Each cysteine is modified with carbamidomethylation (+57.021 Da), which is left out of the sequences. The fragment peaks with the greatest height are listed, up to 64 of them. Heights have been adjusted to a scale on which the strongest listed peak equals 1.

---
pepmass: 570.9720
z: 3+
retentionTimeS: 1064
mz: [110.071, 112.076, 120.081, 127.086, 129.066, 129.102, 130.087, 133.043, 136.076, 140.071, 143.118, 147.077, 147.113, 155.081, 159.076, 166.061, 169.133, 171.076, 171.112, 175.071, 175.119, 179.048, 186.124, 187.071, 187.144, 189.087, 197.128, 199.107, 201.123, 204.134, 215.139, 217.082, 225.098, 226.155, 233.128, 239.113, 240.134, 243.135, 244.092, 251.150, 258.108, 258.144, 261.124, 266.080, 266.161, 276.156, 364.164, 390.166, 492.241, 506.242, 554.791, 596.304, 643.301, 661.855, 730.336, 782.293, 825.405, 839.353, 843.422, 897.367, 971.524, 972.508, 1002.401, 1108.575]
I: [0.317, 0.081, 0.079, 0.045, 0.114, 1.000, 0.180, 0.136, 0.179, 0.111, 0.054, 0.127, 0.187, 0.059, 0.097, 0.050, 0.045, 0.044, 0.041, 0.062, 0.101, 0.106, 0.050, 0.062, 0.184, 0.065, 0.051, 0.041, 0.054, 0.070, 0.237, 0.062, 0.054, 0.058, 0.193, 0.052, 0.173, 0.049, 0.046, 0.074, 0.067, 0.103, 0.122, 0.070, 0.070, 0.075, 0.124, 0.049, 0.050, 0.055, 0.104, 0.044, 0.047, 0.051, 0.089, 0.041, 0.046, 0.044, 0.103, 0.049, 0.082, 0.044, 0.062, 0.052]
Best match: SSTLTIHKISHTEEK
Confidence in the match: 99%
Modifications: none; Mass error: -0.4 ppm; Explained intensity: 43%; Measured neutral mass: 1709.894 Da; Residues whose order the peaks leave open: T3-L4, T5-I6, T12-E13
Annotation: imm H (110.071), y1-H2O (129.102), y1-NH3 (130.087), a2 (147.077), y1 (147.113), b2 (175.071), b3-H2O (258.108), y2-H2O (258.144), y2 (276.156), y4 (506.242), y9++ (554.791), y5 (643.301), y11++ (661.855), y6 (730.336), y7-H2O (825.405), y7 (843.422), y8 (971.524), y9 (1108.575)

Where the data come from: Recorded for this sample: run type: standard. Note that fragmentation was by HCD. Origin: chemical peptide synthesis.